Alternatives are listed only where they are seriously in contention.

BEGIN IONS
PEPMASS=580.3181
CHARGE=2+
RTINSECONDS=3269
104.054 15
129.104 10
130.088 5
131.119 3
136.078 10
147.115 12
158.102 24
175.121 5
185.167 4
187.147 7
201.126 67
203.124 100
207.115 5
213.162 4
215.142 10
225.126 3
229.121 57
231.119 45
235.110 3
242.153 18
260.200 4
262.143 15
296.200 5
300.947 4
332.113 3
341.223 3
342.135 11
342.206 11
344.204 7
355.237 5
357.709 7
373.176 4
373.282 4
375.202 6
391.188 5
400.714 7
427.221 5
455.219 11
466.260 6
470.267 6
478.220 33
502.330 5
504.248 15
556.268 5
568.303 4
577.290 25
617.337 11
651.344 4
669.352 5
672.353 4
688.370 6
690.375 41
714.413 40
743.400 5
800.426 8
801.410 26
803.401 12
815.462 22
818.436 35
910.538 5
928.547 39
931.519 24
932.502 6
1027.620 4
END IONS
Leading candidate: DLIQLVSEDK
ID confidence: 60%
Alternatives: DLLQLVSEDK - 30%
Fragment assignments for the first candidate: 129.104 (y1-H2O+); 130.088 (y1-NH3+); 147.115 (y1+); 185.167 (int(LV-CO)); 201.126 (a2+); 213.162 (int(LV)); 229.121 (b2+); 242.153 (int(IQ)); 262.143 (y2+); 332.113 (int(SED)); 341.223 (int(QLV)); 342.206 (b3+); 355.237 (int(LIQ)); 373.176 (y3-H2O+); 391.188 (y3+); 400.714 (y7-H2O++); 466.260 (y8++); 470.267 (b4+); 478.220 (y4+); 577.290 (y5+); 690.375 (y6+); 800.426 (y7-H2O+); 801.410 (y7-NH3+); 818.436 (y7+); 931.519 (y8+)
Another precursor seems to contribute: MVLTPDEILK, 2+, precursor 579.83. Ions: 231.119 (b2+); 260.200 (y2+); 344.204 (b3+); 502.330 (y4+); 714.413 (y6+); 815.462 (y7+); 928.547 (y8+); 1027.620 (y9+)

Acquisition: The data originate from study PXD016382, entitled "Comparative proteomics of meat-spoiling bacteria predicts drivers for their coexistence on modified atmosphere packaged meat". Sample conditions: material: bacterial cells; medium: meat simulation medium; time: exponential growth phase. Digest: trypsin. Precursors were fragmented using HCD; instrument: Q Exactive HF-X.